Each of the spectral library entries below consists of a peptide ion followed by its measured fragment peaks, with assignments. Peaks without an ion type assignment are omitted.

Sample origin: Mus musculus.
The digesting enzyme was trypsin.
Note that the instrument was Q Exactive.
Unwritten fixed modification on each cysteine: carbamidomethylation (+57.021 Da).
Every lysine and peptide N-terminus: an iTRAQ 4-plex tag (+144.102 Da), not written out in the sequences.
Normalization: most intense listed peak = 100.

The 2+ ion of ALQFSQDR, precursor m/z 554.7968
1) (101.071 | 8) [immonium Q]
2) (120.081 | 10) [immonium F]
3) (145.108 | 71) [whole tag]
4) (158.092 | 15) [y1-NH3]
5) (175.119 | 100) [y1]
6) (188.150 | 30) [a1]
7) (216.146 | 43) [b1]
8) (273.119 | 12) [y2-NH3]
9) (301.236 | 8) [a2]
10) (329.231 | 21) [b2]
11) (401.178 | 7) [y3-NH3]
12) (418.205 | 7) [y3]
13) (429.295 | 10) [a3]
14) (457.289 | 39) [b3]
15) (488.211 | 9) [y4-NH3]
16) (505.237 | 22) [y4]
17) (604.359 | 10) [b4]
18) (635.279 | 9) [y5-NH3]
19) (652.306 | 42) [y5]
20) (762.354 | 8) [y6-H2O]
21) (763.337 | 17) [y6-NH3]
22) (780.364 | 39) [y6]
23) (893.448 | 62) [y7]
Confidence: 0.99

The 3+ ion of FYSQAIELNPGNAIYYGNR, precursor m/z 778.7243
1) (102.055 | 10) [immonium E]
2) (120.081 | 40) [immonium F]
3) (136.076 | 60) [immonium Y]
4) (145.108 | 32) [whole tag]
5) (155.082 | 17) [internal PG]
6) (175.119 | 32) [y1]
7) (212.103 | 12) [internal NP]
8) (228.134 | 24) [internal LN]
9) (269.124 | 21) [internal NPG]
10) (292.179 | 14) [b1]
11) (340.162 | 25) [internal PGNA]
12) (346.183 | 11) [y3]
13) (455.240 | 11) [b2]
14) (509.247 | 16) [y4]
15) (524.262 | 13) [b3-H2O]
16) (542.274 | 14) [b3]
17) (642.337 | 10) [a4]
18) (652.321 | 24) [b4-H2O]
19) (670.333 | 52) [b4]
20) (672.309 | 39) [y5]
21) (741.370 | 100) [b5]
22) (785.396 | 22) [y6]
23) (854.456 | 22) [b6]
24) (856.430 | 15) [y7]
25) (970.473 | 18) [y8]
26) (983.497 | 32) [b7]
27) (1027.494 | 20) [y9]
28) (1124.548 | 58) [y10]
29) (1238.587 | 10) [y11]
Confidence: 0.99